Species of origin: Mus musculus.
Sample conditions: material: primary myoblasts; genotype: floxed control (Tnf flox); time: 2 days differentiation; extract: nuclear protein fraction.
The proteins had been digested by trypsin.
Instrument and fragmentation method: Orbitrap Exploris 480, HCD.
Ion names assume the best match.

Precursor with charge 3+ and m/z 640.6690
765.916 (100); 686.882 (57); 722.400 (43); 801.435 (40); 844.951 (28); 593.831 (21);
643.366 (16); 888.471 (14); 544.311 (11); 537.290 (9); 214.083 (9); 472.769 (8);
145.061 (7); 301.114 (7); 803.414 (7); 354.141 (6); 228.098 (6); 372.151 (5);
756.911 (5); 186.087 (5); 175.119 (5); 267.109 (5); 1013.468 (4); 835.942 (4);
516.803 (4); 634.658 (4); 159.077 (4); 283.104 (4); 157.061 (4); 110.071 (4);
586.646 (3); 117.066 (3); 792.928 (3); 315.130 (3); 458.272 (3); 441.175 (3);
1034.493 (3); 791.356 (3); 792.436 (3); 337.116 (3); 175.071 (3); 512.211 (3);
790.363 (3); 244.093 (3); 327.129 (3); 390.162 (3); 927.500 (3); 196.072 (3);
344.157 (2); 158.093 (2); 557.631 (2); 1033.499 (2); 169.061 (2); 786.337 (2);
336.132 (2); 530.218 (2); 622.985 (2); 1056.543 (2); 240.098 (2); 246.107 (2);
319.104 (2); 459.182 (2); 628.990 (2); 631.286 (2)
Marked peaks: 175.119: y1 +R | 458.272: y4 +PVS | 472.769: y9²⁺ | 537.290: y10²⁺ +E | 593.831: y11²⁺ +I | 643.366: y12²⁺ +V | 686.882: y13²⁺ +S | 722.400: y14²⁺ +A | 765.916: y15²⁺ +S | 801.435: y16²⁺ +A | 844.951: y17²⁺ +S | 888.471: y18²⁺ +S | 145.061: b2 +GS | 390.162: b5 +SSA | 158.093: y1-NH3 | 927.500: y9-NH3 | 1056.543: y10-NH3 | 756.911: y15-H2O²⁺ | 792.436: y16-H2O²⁺ | 792.928: y16-NH3²⁺ | 835.942: y17-H2O²⁺ | 214.083: b3-H2O | 301.114: b4-H2O | 372.151: b5-H2O | 459.182: b6-H2O | 530.218: b7-H2O | 117.066: a2 | 634.658: prec-H2O³⁺ | 157.061: int SS-H2O | 159.077: int SA | 175.071: int SS | 228.098: int SSA-H2O | 246.107: int SSA
Possible sequences:
1) GSSSASASVIEGSSVRPVSR - strong, 90%
Molecular formula: C77H134N26O31
Calculated mass: 1918.9708 Da
Error: +7.5 ppm
Share of listed intensity explained: 80%
Bonds covered: 12 of 19
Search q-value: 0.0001
Protein's organism: Mus musculus
Probable co-eluting peptide: NAASQQDAVTEGAMPAATGK (3+), giving 186.087: b2 | 344.157: b4 | 544.311: y6 | 786.337: b8 | 803.414: y9 | 1033.499: y11